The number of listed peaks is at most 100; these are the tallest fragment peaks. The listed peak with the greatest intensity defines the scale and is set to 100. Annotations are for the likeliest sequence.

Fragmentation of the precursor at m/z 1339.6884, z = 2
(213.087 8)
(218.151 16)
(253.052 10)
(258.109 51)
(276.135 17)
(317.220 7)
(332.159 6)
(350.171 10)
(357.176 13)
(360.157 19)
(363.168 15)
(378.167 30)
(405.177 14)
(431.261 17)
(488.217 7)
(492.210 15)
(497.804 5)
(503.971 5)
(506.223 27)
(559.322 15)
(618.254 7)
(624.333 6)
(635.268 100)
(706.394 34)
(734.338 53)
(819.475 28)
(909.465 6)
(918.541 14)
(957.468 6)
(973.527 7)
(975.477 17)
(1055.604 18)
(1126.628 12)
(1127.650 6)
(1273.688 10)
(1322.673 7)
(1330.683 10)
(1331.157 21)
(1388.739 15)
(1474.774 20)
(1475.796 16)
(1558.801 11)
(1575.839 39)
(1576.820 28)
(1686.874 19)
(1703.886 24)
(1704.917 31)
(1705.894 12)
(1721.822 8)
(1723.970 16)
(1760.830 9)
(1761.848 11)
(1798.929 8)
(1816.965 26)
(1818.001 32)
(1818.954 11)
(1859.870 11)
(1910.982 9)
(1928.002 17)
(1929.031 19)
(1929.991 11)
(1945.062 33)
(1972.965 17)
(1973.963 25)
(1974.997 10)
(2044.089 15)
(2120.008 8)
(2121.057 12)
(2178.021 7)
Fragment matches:
ion	m/z
y2 +AK	218.151
y3 +V	317.220
y4 +N	431.261
y5 +Q	559.322
y6 +F	706.394
y7 +I	819.475
y8 +V	918.541
y9 +H	1055.604
y10 +A	1126.628
y11 +F	1273.688
y13 +SN	1474.774
y14 +T	1575.839
y15 +Q	1703.886
y16 +L	1816.965
y17 +Q	1945.062
y18 +V	2044.089
b3 +(+42.01)-TSF	378.167
b4 +Q	506.223
b5 +E	635.268
b6 +V	734.338
b8 +QL	975.477
b15	1760.830
b16 +V	1859.870
b17 +I	1972.965
b18 +F	2120.008
y14-17	1558.801
y15-17	1686.874
y16-18	1798.929
y17-17	1928.002
b2-18	213.087
b3-18	360.157
b4-18	488.217
b8-18	957.468
a3	350.171
p-18(2+)	1330.683
p-17(2+)	1331.157
internal QE	258.109
internal FQ	276.135
internal QEV	357.176
internal SFQ	363.168
internal FQE	405.177
internal SFQE	492.210
b15+i	1761.848
b17+i	1973.963
Call: (+42.01)-TSFQEVQLQTSNFAHVIFQNVAK - almost certain, 99%
Mods: acetylation on the N-terminus
Monoisotopic mass: 2677.3500 Da
Error: +4.6 ppm
Explained intensity: 75%
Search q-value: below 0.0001
Protein: Tax1-binding protein 1 homolog (Tax1bp1, Q3UKC1)
Position in protein: 2-24
Measured neutral mass: 2677.362 Da
Residues whose order the peaks leave open: T1-F3, S11-N12, A22-K23

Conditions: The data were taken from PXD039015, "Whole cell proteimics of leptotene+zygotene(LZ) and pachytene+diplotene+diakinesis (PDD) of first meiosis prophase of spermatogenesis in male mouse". Organism: Mus musculus. Digestion enzyme: trypsin. Spectra were acquired by HCD fragmentation; the instrument was Q Exactive Plus.